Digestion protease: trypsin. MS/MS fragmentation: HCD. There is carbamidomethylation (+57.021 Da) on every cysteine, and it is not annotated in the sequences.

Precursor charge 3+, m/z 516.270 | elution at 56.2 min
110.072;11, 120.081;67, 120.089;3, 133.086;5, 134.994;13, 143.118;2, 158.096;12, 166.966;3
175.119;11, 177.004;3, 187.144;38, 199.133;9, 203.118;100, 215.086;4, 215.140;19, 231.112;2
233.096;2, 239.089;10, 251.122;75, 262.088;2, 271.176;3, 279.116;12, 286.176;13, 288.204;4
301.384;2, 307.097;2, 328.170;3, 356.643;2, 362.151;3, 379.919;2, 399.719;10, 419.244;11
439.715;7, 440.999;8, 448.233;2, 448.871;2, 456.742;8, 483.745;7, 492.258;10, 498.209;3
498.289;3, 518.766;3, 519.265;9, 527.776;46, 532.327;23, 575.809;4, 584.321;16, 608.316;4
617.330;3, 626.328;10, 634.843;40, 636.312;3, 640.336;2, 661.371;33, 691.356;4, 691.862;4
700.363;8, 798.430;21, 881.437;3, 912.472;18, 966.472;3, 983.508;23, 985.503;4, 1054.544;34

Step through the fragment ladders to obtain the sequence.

Precursor: m/z 516.270; charge: 3+; neutral mass: 1545.788 Da.

y-ion series, C-terminus onward, starting at 19.018 (water plus a proton):
y1 175.119: +156.101 = R
y2 288.204: +113.085 = L/I
y3 419.244: +131.040 = M
y4 532.327: +113.083 = L/I
y5 661.371: +129.044 = E
y6 798.430: +137.059 = H
y7 912.472: +114.042 = N
y8 983.508: +71.036 = A
y9 1054.544: +71.036 = A
What remains between the final y ion and the whole peptide (MH+)? 492.25 = an unresolved gap

Combined: [492.25 Da]AANHELMLR. These steps give only the mass of each gap. Read L as L or I.

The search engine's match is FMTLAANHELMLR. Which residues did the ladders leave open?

The gap of 492.25 is FMTL, calculated 492.241.
Peptide mass: 1545.780 Da (calculated).

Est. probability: 0.99
Peak annotations: y1 175.119, y2 288.204, y3 419.244, y4 532.327, y5 661.371, y6 798.430, y6^2 399.719, y7 912.472, y7^2 456.742, y8 983.508, y8^2 492.258, y9 1054.544, y9^2 527.776, y10^2 584.321, y11^2 634.843, y12^2 700.363, b2 279.116, y2-NH3 271.176, y8-NH3^2 483.745, y9-NH3^2 519.265, y10-NH3^2 575.809, y11-NH3^2 626.328, y12-H2O^2 691.356, b3-H2O 362.151, a2 251.122, int TL-CO 187.144, int MT-H2O 215.086, int TL 215.140, int MT 233.096, int TLA 286.176, immonium H 110.072, immonium F 120.081, y12-H2O^2+i 691.862